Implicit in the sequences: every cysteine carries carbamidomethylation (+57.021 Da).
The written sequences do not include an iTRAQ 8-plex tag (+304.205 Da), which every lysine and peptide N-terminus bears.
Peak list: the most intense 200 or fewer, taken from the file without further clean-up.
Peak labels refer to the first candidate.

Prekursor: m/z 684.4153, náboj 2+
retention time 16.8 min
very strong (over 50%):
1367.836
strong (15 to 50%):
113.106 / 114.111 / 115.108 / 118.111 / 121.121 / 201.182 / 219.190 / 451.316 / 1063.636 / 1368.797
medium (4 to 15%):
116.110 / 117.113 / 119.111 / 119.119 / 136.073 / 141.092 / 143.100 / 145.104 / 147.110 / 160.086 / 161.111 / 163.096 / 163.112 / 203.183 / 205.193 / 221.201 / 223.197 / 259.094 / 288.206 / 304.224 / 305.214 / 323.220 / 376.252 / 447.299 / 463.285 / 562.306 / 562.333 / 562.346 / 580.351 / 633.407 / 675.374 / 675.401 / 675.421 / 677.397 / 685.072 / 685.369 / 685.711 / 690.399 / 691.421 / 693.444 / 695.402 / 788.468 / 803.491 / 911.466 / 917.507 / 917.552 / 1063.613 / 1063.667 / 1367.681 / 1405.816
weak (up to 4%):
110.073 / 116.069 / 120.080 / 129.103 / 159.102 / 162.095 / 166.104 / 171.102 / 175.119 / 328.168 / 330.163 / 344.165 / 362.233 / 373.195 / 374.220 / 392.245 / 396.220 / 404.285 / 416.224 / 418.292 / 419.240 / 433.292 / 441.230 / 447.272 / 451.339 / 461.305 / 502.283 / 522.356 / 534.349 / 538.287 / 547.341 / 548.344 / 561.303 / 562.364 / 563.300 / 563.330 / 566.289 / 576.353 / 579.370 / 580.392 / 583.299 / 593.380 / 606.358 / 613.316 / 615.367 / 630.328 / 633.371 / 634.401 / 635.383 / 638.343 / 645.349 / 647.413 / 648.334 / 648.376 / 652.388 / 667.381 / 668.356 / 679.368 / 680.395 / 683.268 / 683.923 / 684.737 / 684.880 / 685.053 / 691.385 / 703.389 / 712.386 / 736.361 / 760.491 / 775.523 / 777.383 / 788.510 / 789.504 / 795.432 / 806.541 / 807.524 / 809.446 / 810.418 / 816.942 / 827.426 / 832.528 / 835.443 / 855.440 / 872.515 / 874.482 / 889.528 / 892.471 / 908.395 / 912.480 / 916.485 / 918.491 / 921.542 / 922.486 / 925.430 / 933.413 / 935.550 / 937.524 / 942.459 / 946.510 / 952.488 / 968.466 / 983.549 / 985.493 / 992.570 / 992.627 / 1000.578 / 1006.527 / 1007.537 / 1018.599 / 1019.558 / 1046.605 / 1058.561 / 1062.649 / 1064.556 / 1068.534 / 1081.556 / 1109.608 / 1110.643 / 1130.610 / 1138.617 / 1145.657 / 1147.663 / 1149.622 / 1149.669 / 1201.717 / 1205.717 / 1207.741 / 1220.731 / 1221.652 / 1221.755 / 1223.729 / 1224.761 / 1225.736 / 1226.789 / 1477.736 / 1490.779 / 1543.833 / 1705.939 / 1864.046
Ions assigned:
- y1, 451.316
- y2, 580.351
- y3, 693.444
- y4, 806.541
- y5, 921.542
- y6, 992.570
- b1, 376.252
- b3, 562.306
- b4, 675.401
- b5, 788.468
- b6, 917.507
- y2-H2O, 562.346
- y4-H2O, 788.510
- y4-NH3, 789.504
- a6, 889.528
- parent-H2O++, 675.421
- parent, 1367.836
- intact tag, 305.214
- tag reporter, 113.106
- tag reporter, 114.111
- tag reporter, 115.108
- tag reporter, 116.110
- tag reporter, 117.113
- tag reporter, 118.111
- tag reporter, 119.111
- tag reporter, 119.119
- tag reporter, 121.121
Best match: AADLLEK
Confidence: medium, 80%
Could also be: none close

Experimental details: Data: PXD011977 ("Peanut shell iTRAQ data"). Sample organism: Arachis hypogaea. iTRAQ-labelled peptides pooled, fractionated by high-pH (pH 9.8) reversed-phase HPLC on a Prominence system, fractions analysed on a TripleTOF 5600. Conditions of this sample: run type: fraction series; material: shell; extract: high-pH reversed-phase peptide fraction; itraq channels: mixed treatment conditions. The peptides come from proteins digested with trypsin. Tandem mass spectra were obtained on TripleTOF 5600.